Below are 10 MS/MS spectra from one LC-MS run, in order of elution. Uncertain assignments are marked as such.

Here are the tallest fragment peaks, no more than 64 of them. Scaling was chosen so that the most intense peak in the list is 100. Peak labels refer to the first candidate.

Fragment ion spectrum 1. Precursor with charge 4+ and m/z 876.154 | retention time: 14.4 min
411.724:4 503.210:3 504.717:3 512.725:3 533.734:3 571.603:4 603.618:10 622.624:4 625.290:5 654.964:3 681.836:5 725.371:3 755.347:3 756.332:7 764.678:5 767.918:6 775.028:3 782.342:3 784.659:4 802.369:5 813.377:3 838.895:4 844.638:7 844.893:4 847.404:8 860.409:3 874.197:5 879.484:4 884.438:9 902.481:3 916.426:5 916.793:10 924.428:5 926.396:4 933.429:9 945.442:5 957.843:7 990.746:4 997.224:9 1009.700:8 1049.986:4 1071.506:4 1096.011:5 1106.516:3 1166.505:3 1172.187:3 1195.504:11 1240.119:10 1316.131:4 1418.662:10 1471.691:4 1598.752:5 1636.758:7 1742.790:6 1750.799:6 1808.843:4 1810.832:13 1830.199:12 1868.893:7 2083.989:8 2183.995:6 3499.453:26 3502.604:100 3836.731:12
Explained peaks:
1598.752  y18
1808.843  y20 +PP(ox)
603.618  y20(3+)
933.429  y21(2+) +G
622.624  y21(3+)
2083.989  y23 +FA
1106.516  y25(2+) +AG
756.332  b8
926.396  b10 +P(ox)G
1636.758  b18
1166.505  b26(2+)
847.404  y19-H2O(2+)
924.428  y21-H2O(2+)
Best candidate: GAP(ox)GDRGEP(ox)GPP(ox)GPAGFAGPP(ox)GADGQP(ox)GAKGEPGDAGAK (doubtful, 15%) / GAP(ox)GDRGEP(ox)GPP(ox)GPAGFAGPP(ox)GADGQPGAKGEP(ox)GDAGAK (doubtful, 15%)
Too few site-determining ions to place the modification firmly.

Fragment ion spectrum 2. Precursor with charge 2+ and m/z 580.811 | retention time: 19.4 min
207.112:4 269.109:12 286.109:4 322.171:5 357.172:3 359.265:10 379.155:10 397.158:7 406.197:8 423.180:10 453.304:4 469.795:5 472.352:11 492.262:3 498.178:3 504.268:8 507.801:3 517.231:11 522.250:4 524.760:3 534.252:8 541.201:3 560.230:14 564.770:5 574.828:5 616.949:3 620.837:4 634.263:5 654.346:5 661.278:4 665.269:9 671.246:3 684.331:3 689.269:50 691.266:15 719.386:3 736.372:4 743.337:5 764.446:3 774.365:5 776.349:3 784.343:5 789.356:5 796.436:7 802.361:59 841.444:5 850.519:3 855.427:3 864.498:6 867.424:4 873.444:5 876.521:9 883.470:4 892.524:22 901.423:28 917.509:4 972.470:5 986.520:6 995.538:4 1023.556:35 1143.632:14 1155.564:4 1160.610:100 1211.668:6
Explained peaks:
359.265  y3 +VIK
472.352  y4 +I
764.446  y6 +YE
892.524  y7 +Q
1023.556  y8 +M
269.109  b2 +HM
397.158  b3 +Q
560.230  b4 +Y
689.269  b5 +E
802.361  b6 +I
901.423  b7 +V
379.155  b3-H2O
784.343  b6-H2O
661.278  a5
774.365  a6
1160.610  precursor
406.197  int YEI
Best candidate: HMQYEIVIK (confident, 99%)
Formula: C53H85N13O14S
Cleavages seen: 7 of 8
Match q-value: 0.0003
Source protein: Inter-alpha-trypsin inhibitor heavy chain H1 (ITIH1, P19827)
Residues: 172-180
Organism: Homo sapiens

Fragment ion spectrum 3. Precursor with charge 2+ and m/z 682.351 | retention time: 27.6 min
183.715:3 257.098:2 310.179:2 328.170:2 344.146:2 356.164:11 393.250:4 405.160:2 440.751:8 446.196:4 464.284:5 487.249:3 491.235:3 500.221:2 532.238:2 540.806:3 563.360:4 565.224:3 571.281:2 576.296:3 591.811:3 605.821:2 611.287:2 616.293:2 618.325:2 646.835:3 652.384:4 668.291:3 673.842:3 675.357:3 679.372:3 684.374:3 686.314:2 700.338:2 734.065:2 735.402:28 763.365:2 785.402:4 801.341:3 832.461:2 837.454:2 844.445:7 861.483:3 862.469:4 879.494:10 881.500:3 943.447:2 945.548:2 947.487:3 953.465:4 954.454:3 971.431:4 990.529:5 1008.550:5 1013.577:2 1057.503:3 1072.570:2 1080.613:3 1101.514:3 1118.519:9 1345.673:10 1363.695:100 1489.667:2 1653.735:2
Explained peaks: -
Best candidate: unassigned

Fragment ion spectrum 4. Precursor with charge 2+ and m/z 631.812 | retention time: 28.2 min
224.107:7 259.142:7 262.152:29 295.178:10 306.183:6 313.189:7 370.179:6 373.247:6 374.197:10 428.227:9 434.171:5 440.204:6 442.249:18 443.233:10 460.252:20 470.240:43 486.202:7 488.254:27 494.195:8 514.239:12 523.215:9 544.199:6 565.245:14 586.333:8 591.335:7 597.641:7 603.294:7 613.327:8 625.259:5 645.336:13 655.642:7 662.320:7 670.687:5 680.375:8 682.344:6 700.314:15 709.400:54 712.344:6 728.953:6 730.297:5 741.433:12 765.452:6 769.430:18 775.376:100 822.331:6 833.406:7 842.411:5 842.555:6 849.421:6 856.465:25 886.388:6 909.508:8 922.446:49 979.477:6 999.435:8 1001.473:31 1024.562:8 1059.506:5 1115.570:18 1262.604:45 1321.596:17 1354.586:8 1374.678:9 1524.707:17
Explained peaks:
662.320  y6
775.376  y7 +P(ox)
922.446  y8 +F
979.477  y9 +G
603.294  y11(2+) +LP(ox)
488.254  b5
470.240  b5-H2O
Best candidate: GLP(ox)GFP(ox)GFPGER (doubtful, 35%)

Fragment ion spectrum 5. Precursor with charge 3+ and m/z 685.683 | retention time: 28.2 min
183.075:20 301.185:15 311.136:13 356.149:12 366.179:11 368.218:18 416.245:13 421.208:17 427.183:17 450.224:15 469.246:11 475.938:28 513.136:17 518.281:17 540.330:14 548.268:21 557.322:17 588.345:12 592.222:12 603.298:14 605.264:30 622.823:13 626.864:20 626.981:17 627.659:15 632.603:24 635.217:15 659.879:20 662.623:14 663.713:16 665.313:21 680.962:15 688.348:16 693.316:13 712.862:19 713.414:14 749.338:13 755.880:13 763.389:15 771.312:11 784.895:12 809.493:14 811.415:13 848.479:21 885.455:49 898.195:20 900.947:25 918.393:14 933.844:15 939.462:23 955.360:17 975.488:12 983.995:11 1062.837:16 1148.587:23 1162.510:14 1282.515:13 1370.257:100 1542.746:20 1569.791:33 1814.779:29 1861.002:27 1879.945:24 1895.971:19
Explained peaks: -
Best candidate: not identified

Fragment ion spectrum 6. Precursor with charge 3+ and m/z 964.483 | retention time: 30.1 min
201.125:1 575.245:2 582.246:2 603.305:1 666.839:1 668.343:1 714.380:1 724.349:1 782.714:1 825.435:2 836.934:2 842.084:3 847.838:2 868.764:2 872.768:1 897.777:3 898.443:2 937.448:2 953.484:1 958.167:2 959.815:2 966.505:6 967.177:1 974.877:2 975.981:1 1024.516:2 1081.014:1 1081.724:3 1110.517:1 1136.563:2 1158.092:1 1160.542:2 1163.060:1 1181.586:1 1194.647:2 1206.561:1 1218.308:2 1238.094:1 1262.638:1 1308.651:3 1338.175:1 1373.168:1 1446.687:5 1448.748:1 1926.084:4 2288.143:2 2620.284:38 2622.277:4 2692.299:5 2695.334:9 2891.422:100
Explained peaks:
953.484  y8
666.839  y11(2+) +HQ(deam)L
1446.687  y12 +N
1081.014  y18(2+)
2620.284  y22
897.777  y23(3+) +A
201.125  b2 +SL
603.305  b6
1373.168  b24(2+)
1136.563  y19-NH3(2+)
2891.422  precursor
575.245  int PYAQD
Best candidate: SLAPYAQDTQEKLNHQ(deam)LEGLTFQMK (tentative, 40%) / SLAPYAQDTQEKLN(deam)HQLEGLTFQMK (doubtful, 15%) / SLAPYAQDTQEKLNHQLEGLTFQ(deam)MK (doubtful, 15%)
Too few site-determining ions to place the modification firmly.

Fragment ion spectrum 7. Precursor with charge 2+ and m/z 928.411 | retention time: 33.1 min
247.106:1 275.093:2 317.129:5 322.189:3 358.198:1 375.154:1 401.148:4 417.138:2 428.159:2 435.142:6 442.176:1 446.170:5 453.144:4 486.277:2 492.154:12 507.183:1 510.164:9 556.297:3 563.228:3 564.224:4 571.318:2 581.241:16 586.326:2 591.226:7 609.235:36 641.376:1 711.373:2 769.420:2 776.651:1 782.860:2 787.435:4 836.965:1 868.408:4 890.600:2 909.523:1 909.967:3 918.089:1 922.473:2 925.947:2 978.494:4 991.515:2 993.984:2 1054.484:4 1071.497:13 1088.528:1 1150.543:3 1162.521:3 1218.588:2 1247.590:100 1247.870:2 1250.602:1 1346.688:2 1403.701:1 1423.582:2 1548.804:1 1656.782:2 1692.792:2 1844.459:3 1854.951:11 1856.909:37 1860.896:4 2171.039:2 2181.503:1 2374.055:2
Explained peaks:
322.189  y2 +RF
978.494  y8
1150.543  y10 +GD
1247.590  y11 +P
1403.701  y13 +GV
453.144  b3 +EYC(cam)
510.164  b4 +G
609.235  b5 +V
492.154  b4-H2O
591.226  b5-H2O
581.241  a5
317.129  int C(cam)GV
Best candidate: EYC(cam)GVPGDGDEELLRF (fairly confident, 90%)
Formula: C80H118N20O29S
Cleavages seen: 6 of 15
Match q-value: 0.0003
Source protein: Protein AMBP (AMBP, P02760)
Residues: 335-350
Organism: Homo sapiens

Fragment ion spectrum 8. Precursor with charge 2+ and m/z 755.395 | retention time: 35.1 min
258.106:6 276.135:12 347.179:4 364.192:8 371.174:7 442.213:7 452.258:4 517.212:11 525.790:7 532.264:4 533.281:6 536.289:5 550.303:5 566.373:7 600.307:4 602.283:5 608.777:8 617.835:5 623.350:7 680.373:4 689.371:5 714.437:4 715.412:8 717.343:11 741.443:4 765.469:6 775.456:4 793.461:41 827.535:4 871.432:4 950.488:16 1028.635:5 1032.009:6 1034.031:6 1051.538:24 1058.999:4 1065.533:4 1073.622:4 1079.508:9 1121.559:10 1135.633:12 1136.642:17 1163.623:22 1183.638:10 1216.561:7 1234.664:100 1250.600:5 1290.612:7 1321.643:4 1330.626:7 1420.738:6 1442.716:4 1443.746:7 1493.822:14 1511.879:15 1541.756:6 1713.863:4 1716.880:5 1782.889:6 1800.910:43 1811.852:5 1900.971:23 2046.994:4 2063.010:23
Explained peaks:
276.135  y2 +WA
717.343  y6
623.350  b6
680.373  b7 +G
793.461  b8 +L
1163.623  b11 +PC(cam)L
1234.664  b12 +A
617.835  b12(2+)
1420.738  b13 +W
775.456  b8-H2O
1135.633  a11
371.174  int LPC(cam)
442.213  int PC(cam)LA
1136.642  a11+i
Best candidate: LAVTTHGLPC(cam)LAWA (leaning, 70%)

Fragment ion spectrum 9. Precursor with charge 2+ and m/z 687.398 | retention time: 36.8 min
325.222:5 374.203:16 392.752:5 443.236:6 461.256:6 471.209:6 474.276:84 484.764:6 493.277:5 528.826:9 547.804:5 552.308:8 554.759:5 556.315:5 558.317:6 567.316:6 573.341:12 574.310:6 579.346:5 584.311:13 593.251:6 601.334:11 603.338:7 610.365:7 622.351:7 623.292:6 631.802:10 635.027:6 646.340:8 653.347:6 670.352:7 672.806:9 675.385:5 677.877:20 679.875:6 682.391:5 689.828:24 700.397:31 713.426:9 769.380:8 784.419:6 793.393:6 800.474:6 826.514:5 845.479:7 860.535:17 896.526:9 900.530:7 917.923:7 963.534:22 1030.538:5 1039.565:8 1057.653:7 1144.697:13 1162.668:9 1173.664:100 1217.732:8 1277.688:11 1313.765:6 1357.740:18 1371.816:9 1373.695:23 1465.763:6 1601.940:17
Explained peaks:
474.276  y4
573.341  y5 +V
800.474  y7 +NL
963.534  y8 +Y
1173.664  y10 +PI
900.530  b8
622.351  y11-NH3(2+)
556.315  b5-H2O
670.352  b6-H2O
784.419  b7-NH3
325.222  int PVK
601.334  int PIYNL
Best candidate: LSPIYNLVPVKM (fairly confident, 90%)
Formula: C65H108N14O16S
Cleavages seen: 5 of 11
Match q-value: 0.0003
Source protein: Complement component C9 (C9, P02748)
Residues: 473-484
Organism: Homo sapiens

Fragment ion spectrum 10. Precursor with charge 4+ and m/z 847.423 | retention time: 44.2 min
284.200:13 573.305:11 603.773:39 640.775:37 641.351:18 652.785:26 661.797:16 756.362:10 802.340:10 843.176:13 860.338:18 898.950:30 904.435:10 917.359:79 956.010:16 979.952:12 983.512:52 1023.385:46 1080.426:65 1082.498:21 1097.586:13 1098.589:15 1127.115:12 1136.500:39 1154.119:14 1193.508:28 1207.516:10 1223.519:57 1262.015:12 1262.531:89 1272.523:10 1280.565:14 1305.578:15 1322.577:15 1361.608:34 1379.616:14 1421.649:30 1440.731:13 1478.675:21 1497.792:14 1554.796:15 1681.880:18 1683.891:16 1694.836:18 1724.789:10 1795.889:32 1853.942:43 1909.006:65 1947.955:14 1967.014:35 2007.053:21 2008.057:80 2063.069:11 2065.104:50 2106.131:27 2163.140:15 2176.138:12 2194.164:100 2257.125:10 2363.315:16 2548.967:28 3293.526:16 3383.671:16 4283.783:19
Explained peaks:
573.305  y5
1440.731  y12
1681.880  y14 +QL
1795.889  y15 +N
1909.006  y16 +L
2008.057  y17 +V
2194.164  y19 +SV
1097.586  y19(2+)
1154.119  y20(2+) +L
802.340  b6
917.359  b7 +D
1080.426  b8 +Y
1193.508  b9 +L
1280.565  b10 +S
640.775  b10(2+)
1379.616  b11 +V
1478.675  b12 +V
2176.138  y19-H2O
1262.531  b10-H2O
1361.608  b11-H2O
843.176  precursor-NH3(4+)
Best candidate: (cam)-RMPC(cam)AEDYLSVVLNQLC(cam)VLHEKTPVSDR (doubtful, 20%) / RMPC(cam)AE(cam)DYLSVVLNQLC(cam)VLHEKTPVSDR (doubtful, 10%)
Too few site-determining ions to place the modification firmly.

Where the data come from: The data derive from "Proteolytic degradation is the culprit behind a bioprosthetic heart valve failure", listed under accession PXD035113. Species: Homo sapiens. The study asks which factors drive structural valve deterioration of bioprosthetic heart valves fixed with ethylene glycol diglycidyl ether (EGDE) instead of glutaraldehyde. Proteomes of EGDE-treated bioprosthetic valves explanted because of structural valve deterioration were compared with native aortic valves excised for calcific aortic valve disease. Protease for the digest: trypsin. The spectra were recorded on maXis.